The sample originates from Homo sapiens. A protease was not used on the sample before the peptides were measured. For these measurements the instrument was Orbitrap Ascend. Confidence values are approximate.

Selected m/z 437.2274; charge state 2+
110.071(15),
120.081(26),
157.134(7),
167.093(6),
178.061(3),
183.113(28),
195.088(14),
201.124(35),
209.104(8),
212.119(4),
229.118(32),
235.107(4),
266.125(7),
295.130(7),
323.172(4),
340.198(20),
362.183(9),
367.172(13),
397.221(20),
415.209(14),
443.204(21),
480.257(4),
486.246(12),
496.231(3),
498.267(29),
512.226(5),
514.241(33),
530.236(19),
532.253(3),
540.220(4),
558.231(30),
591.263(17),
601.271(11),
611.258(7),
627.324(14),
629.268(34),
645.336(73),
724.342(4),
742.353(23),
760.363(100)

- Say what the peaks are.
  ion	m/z
y(3)	340.198
y(4)	397.221
y(5)	498.267
y(6)	645.336
y(6)++	323.172
y(7)	760.363
b(2)	229.118
b(7)	742.353
y(5)-H2O	480.257
y(6)-H2O	627.324
b(7)-H2O	724.342
a(2)	201.124
internal GH-CO	167.093
internal GH	195.088
internal HA	209.104
internal GHA	266.125
internal TGHA	367.172
internal FTGH	443.204
imm(H)	110.071
imm(F)	120.081

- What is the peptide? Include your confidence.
  IDFTGHAL
Estimated confidence: 99%
Alternative assignments: nothing close

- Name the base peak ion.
  m/z 760.363 is labelled y(7), which refers to the last 7 residues (DFTGHAL), charge 1+.

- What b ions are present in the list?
  b2 and b7.

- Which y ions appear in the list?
  y3, y4, y5, y6 and y7.

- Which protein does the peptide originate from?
  Rab GDP dissociation inhibitor alpha (GDI1, P31150), residues 182 to 189 (other genes whose proteins hold it: 1).